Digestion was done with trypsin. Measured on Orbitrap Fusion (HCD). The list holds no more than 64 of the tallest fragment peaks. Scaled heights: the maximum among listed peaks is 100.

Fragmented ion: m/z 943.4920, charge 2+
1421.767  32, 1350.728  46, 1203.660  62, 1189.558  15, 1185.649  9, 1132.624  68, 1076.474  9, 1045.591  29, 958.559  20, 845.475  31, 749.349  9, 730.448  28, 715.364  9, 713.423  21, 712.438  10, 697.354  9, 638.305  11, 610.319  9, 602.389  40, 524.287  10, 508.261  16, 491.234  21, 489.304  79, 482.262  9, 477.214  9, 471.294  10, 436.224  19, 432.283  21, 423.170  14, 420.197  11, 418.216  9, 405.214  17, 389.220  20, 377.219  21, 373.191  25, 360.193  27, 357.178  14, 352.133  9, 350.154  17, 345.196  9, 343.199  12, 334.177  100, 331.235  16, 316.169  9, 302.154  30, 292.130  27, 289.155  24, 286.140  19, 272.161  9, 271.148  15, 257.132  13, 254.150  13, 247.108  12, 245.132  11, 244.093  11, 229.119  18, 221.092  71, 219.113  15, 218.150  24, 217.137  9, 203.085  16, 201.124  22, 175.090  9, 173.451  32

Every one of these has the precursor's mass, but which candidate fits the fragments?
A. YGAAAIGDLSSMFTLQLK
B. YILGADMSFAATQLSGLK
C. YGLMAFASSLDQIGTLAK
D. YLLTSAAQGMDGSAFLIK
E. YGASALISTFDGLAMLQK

(C)

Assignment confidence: 99%
Identified fragments:
* 175.090 = int MA-CO
* 201.124 = y2-NH3
* 203.085 = int MA
* 217.137 = int LM-CO
* 218.150 = y2
* 219.113 = int AF
* 221.092 = b2
* 244.093 = int DQ
* 245.132 = int LM
* 254.150 = int IGT-H2O
* 272.161 = int IGT
* 302.154 = int GLM
* 316.169 = b3-H2O
* 331.235 = y3
* 334.177 = b3
* 343.199 = int GTLA
* 350.154 = int MAF
* 357.178 = int LDQ
* 373.191 = int GLMA
* 432.283 = y4
* 471.294 = y5-H2O
* 489.304 = y5
* 602.389 = y6
* 712.438 = y7-H2O
* 713.423 = y7-NH3
* 730.448 = y7
* 845.475 = y8
* 958.559 = y9
* 1045.591 = y10
* 1132.624 = y11
* 1185.649 = y12-H2O
* 1203.660 = y12
* 1350.728 = y13
* 1421.767 = y14
Probably co-isolated: DLGVDVVLEC[Carbamidomethyl]TGFFTSK (2+), giving b2 229.119, b3 286.140, y4 482.262, y9 1076.474, y10 1189.558